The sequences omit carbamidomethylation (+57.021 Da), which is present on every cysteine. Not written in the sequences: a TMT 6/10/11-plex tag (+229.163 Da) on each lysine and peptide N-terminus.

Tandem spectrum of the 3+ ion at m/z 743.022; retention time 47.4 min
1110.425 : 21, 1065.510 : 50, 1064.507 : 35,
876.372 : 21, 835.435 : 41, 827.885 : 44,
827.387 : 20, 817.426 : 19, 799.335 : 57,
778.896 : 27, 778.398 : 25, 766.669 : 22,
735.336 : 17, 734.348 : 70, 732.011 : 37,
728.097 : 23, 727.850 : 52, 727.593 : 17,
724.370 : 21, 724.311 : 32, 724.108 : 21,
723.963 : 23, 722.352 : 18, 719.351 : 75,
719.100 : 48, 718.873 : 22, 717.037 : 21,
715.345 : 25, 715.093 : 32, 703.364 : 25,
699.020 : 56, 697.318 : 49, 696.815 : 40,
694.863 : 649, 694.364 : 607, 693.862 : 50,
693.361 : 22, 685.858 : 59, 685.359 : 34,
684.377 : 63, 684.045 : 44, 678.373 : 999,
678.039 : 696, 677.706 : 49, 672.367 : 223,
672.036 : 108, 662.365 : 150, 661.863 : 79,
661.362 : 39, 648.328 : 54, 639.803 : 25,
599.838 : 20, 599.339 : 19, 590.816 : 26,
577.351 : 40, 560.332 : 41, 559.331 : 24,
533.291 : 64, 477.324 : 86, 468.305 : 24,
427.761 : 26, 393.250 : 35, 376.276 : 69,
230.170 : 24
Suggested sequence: EKS(ph)S(ph)INDENDTK
ID confidence: highly likely, 90%
Close rivals: nothing close
PTMs: phosphorylation on S3 and phosphorylation on S4
Annotation: y(1) (376.276), y(2) (477.324), y(5) (835.435), y(7) (1064.507), b(7)++ (696.815), y(5)-H2O (817.426), b(3)-H3PO4++ (393.250), b(5)-H3PO4++ (533.291), intact tag (230.170), b(7)++ isotope (697.318)

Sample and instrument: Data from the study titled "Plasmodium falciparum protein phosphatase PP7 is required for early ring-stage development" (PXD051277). Sampled organism(s): Plasmodium falciparum 3D7. Conditions of this sample: strain: 3D7 DiCre PP7-HA:loxP; material: schizonts (saponin-lysed parasite pellet); medium: RPMI 1640 with Albumax II in human erythrocytes; extract: SMOAC phosphopeptide enrichment, basic reversed-phase fractionation; tmt channels: vehicle (DMSO) vs rapamycin-induced PP7 disruption, 5 each; fraction: fraction 4. Protease used: trypsin. For these measurements the instrument was Orbitrap Eclipse and fragmentation was done by CID.